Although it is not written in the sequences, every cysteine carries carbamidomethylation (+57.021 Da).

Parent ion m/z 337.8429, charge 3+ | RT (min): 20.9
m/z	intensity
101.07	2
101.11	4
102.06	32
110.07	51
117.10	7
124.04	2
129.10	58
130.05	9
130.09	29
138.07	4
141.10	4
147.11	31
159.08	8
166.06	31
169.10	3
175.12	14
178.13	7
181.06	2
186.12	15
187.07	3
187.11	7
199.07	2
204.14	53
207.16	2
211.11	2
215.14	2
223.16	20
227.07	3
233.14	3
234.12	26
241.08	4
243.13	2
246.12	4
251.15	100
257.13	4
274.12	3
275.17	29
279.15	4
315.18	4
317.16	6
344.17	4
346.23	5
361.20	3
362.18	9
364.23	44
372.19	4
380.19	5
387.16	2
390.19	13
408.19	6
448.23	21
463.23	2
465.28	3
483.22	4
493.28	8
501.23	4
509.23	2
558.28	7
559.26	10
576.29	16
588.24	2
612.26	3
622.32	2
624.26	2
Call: IHLEEDAGK (almost certain, 99%)
Molecular formula: C43H70N12O16
Theoretical neutral mass: 1010.5033 Da
Error: +3.5 ppm
Cleavages seen: 7 of 8
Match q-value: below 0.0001
Neutral mass: 1010.507 Da
Residues whose order the peaks leave open: I1-H2
Peaks accounted for:
101.07	2	?
101.11	4	K immonium
102.06	32	E immonium
110.07	51	H immonium
117.10	7	?
124.04	2	?
129.10	58	y1-H2O+
130.05	9	?
130.09	29	y1-NH3+
138.07	4	?
141.10	4	?
147.11	31	y1+
159.08	8	internal-DA-CO
166.06	31	?
169.10	3	?
175.12	14	?
178.13	7	?
181.06	2	?
186.12	15	y2-H2O+
187.07	3	internal-DA
187.11	7	y2-NH3+
199.07	2	?
204.14	53	y2+
207.16	2	?
211.11	2	?
215.14	2	internal-LE-CO
223.16	20	a2+
227.07	3	?
233.14	3	b2-H2O+
234.12	26	?
241.08	4	?
243.13	2	internal-LE
246.12	4	?
251.15	100	b2+
257.13	4	?
274.12	3	?
275.17	29	y3+
279.15	4	?
315.18	4	?
317.16	6	?
344.17	4	?
346.23	5	b3-H2O+
361.20	3	?
362.18	9	internal-HLE-H2O
364.23	44	b3+
372.19	4	y4-H2O+
380.19	5	internal-HLE
387.16	2	?
390.19	13	?
408.19	6	?
448.23	21	?
463.23	2	?
465.28	3	a4+
483.22	4	?
493.28	8	b4+
501.23	4	y5-H2O+
509.23	2	internal-HLEE
558.28	7	?
559.26	10	?
576.29	16	?
588.24	2	?
612.26	3	?
622.32	2	b5+
624.26	2	?

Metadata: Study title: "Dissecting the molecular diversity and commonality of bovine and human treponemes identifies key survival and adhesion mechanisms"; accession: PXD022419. The sample: material: cell pellet. Protease for the digest: trypsin. These spectra were measured on Q Exactive.